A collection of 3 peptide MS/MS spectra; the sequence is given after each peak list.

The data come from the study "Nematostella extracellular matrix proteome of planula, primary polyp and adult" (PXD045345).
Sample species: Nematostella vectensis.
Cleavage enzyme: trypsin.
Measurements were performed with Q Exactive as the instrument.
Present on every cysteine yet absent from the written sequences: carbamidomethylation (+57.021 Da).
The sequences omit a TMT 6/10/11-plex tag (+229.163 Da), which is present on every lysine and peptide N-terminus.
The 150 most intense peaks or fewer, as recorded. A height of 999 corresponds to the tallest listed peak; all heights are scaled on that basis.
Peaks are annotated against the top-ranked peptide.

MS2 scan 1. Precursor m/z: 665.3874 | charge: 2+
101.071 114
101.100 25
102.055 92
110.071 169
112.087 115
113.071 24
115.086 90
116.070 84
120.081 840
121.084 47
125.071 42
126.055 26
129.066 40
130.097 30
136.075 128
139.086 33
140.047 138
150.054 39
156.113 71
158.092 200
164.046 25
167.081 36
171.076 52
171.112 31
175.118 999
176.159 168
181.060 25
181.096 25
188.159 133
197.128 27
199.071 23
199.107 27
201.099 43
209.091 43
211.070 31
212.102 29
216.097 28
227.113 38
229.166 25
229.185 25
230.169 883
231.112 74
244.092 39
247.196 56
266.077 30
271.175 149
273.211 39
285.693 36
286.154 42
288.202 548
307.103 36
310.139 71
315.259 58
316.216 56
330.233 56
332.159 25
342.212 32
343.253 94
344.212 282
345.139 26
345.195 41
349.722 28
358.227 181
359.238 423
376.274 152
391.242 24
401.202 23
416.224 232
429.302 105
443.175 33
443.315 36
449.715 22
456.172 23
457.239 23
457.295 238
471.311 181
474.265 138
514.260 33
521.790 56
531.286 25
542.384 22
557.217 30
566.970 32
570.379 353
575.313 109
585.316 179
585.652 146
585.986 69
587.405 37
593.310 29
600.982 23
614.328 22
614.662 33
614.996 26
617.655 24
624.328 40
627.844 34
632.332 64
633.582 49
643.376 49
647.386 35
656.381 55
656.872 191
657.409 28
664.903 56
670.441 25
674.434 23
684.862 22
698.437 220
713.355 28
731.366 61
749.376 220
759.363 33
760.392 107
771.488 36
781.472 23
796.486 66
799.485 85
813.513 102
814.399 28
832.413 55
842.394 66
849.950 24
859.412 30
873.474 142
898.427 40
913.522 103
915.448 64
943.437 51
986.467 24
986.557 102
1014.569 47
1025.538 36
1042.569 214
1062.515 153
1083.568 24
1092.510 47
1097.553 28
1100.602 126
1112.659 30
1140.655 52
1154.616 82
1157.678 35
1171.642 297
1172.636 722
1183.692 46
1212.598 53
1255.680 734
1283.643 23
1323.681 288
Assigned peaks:
* 175.118 = y1 +R
* 288.202 = y2 +I
* 531.286 = y4 +NE
* 632.332 = y5 +T
* 760.392 = y6 +Q
* 873.474 = y7 +L
* 986.557 = y8 +L
* 344.212 = b1 +N
* 457.295 = b2 +L
* 570.379 = b3 +L
* 698.437 = b4 +Q
* 799.485 = b5 +T
* 913.522 = b6 +N
* 1042.569 = b7 +E
* 158.092 = y1-NH3
* 271.175 = y2-NH3
* 514.260 = y4-NH3
* 614.328 = y5-H2O
* 781.472 = b5-H2O
* 1025.538 = b7-NH3
* 316.216 = a1
* 429.302 = a2
* 542.384 = a3
* 670.441 = a4
* 771.488 = a5
* 1014.569 = a7
* 656.381 = parent-H2O^2
* 656.872 = parent-NH3^2
* 345.139 = int TNE
* 457.239 = int LQTN
* 101.071 = immonium Q
* 102.055 = immonium E
* 112.087 = immonium R-NH3
* 230.169 = tag ion
Candidate: NLLQTNEIR - secure, 99%
Precursor mass error: -0.9 ppm | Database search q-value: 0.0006

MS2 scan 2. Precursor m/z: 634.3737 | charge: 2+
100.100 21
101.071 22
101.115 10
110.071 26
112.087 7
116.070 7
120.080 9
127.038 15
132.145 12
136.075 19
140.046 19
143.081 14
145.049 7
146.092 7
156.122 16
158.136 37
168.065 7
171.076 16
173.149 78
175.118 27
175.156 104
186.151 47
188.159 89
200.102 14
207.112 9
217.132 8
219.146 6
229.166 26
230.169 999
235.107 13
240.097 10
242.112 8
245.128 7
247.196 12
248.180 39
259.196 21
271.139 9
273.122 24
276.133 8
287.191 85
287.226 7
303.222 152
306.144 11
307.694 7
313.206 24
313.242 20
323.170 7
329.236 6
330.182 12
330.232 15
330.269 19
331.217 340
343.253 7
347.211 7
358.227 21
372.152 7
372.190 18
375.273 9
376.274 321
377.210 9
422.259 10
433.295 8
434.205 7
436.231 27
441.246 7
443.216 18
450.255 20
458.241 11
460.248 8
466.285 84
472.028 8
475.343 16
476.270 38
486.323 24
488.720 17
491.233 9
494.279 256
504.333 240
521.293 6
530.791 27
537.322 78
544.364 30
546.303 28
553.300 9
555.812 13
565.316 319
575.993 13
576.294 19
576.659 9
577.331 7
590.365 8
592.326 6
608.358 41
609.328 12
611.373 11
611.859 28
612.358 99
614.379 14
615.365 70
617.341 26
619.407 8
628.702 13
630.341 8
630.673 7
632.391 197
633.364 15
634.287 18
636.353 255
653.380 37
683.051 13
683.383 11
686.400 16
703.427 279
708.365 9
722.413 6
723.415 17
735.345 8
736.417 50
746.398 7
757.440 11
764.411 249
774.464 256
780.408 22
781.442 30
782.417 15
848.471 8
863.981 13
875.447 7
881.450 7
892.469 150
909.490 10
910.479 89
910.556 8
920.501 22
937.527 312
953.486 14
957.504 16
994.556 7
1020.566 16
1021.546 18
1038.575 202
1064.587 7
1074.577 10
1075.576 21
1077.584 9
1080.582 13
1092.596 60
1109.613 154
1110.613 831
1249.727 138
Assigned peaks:
* 376.274 = y1 +K
* 504.333 = y2 +Q
* 632.391 = y3 +Q
* 703.427 = y4 +A
* 774.464 = y5 +A
* 937.527 = y6 +Y
* 331.217 = b1 +T
* 494.279 = b2 +Y
* 565.316 = b3 +A
* 636.353 = b4 +A
* 764.411 = b5 +Q
* 892.469 = b6 +Q
* 486.323 = y2-H2O
* 614.379 = y3-H2O
* 615.365 = y3-NH3
* 686.400 = y4-NH3
* 757.440 = y5-NH3
* 920.501 = y6-NH3
* 476.270 = b2-H2O
* 746.398 = b5-H2O
* 875.447 = b6-NH3
* 303.222 = a1
* 466.285 = a2
* 537.322 = a3
* 608.358 = a4
* 736.417 = a5
* 143.081 = int AA
* 200.102 = int AQ
* 207.112 = int YA-CO
* 235.107 = int YA
* 271.139 = int AAQ
* 306.144 = int YAA
* 101.071 = immonium Q
* 136.075 = immonium Y
* 230.169 = tag ion
Candidate: TYAAQQK - secure, 99%
Precursor mass error: -0.7 ppm | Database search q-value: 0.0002

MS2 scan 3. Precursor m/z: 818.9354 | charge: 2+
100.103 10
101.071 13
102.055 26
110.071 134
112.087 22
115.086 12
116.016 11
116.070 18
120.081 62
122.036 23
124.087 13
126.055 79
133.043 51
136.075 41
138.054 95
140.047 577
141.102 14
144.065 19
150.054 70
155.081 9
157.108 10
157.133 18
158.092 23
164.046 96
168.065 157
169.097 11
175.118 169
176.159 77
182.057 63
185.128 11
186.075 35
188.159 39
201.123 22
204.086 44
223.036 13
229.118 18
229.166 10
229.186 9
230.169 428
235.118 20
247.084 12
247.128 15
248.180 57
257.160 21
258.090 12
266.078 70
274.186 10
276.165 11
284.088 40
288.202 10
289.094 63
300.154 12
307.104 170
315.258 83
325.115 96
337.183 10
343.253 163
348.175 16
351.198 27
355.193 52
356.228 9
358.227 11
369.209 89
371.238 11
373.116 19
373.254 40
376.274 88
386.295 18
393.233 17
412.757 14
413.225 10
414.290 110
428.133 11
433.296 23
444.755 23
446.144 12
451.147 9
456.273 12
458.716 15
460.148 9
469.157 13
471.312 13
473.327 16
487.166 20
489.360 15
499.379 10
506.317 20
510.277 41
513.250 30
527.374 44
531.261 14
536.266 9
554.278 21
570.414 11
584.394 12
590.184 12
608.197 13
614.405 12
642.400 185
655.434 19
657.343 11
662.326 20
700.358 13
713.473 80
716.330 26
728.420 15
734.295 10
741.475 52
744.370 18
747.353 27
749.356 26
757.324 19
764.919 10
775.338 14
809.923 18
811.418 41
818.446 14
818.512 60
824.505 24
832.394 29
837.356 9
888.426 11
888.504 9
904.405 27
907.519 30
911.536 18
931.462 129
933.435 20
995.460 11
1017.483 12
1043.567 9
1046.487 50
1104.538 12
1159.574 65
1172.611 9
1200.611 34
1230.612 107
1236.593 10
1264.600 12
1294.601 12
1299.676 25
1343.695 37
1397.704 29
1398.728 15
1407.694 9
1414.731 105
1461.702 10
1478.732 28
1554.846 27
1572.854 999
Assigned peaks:
* 175.118 = y1 +R
* 274.186 = y2 +V
* 373.254 = y3 +V
* 662.326 = y5 +CE
* 749.356 = y6 +S
* 995.460 = y8 +VM(+15.99)
* 1294.601 = y11 +ALD
* 343.253 = b1 +L
* 414.290 = b2 +A
* 527.374 = b3 +L
* 642.400 = b4 +D
* 741.475 = b5 +V
* 888.504 = b6 +M(+15.99)
* 1264.600 = b9 +SCE
* 157.108 = y1-H2O
* 158.092 = y1-NH3
* 257.160 = y2-NH3
* 356.228 = y3-NH3
* 832.394 = y7-CH4SO
* 931.462 = y8-CH4SO
* 1046.487 = y9-CH4SO
* 1159.574 = y10-CH4SO
* 1230.612 = y11-CH4SO
* 824.505 = b6-CH4SO
* 911.536 = b7-CH4SO
* 1200.611 = b9-CH4SO
* 1299.676 = b10-CH4SO
* 315.258 = a1
* 386.295 = a2
* 499.379 = a3
* 614.405 = a4
* 713.473 = a5
* 809.923 = parent-H2O^2
* 102.055 = immonium E
* 112.087 = immonium R-NH3
* 133.043 = immonium C(cam)
* 230.169 = tag ion
Candidate: LALDVM(+15.99)SCEVVR - secure, 99%
Precursor mass error: +2.2 ppm | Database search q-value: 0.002